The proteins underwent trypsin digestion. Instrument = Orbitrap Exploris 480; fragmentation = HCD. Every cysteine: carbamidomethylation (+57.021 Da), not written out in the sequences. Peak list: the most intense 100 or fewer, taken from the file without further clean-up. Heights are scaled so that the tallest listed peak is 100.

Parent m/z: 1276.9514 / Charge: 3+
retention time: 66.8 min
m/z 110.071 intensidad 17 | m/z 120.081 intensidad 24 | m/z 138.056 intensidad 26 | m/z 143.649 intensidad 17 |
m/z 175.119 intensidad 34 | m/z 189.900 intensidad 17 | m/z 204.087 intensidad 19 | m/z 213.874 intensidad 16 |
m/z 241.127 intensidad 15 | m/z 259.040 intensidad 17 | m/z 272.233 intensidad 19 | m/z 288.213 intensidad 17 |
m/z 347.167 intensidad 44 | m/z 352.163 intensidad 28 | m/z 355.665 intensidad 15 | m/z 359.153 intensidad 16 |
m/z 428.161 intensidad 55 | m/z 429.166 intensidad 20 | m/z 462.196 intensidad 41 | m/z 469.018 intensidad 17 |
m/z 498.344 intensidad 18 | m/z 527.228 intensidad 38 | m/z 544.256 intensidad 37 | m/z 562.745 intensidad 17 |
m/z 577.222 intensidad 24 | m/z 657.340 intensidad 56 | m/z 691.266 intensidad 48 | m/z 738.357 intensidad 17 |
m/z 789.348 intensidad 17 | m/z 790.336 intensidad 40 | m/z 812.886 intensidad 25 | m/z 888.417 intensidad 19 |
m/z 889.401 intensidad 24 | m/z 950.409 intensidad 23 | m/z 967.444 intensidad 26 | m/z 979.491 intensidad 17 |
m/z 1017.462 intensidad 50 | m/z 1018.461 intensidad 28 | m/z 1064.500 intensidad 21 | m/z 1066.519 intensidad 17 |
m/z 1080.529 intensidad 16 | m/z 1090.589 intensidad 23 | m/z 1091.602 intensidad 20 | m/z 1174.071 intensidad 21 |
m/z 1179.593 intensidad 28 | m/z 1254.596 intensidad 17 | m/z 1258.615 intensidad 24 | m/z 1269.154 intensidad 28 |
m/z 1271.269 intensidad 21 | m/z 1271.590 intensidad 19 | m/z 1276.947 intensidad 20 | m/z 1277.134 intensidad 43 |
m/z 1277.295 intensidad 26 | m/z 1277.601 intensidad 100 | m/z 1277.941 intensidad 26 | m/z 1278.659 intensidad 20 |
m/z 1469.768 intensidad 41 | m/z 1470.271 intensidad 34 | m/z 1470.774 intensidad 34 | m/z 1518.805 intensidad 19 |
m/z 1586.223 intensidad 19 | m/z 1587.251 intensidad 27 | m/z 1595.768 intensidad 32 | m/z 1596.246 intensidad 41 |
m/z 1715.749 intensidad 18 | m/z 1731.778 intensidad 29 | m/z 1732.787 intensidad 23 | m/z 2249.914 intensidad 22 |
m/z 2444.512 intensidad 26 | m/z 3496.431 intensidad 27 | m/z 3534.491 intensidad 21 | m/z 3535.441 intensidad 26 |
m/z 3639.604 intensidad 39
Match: QNAMVLPQWNANANAVLYVTDGEAQIQVVNDN(+0.98)GDR, strong
PTMs: deamidation on N32
Molecular formula: C163H254N48O57S
Calculated monoisotopic mass: 3827.8173 Da
Error: +3.9 ppm
Share of listed intensity explained: 33%
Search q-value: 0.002
Order not shown by the fragments: Q1-V5, P7-V19, T20-A24, Q25-I26, G33-D34
Assigned peaks: y1 (175.119), y3 (347.167), b4-17 (428.161), b4-17 iso1 (429.166), y4 (462.196), b5-17 (527.228), b5 (544.256), y5 (577.222), b6 (657.340), y6 (691.266), y7 (790.336), y8 (889.401), y9 (1017.462), y9 iso1 (1018.461), y11 (1258.615), parent-17^3 (1271.269), parent^3 (1276.947), y16 (1731.778), y16 iso1 (1732.787)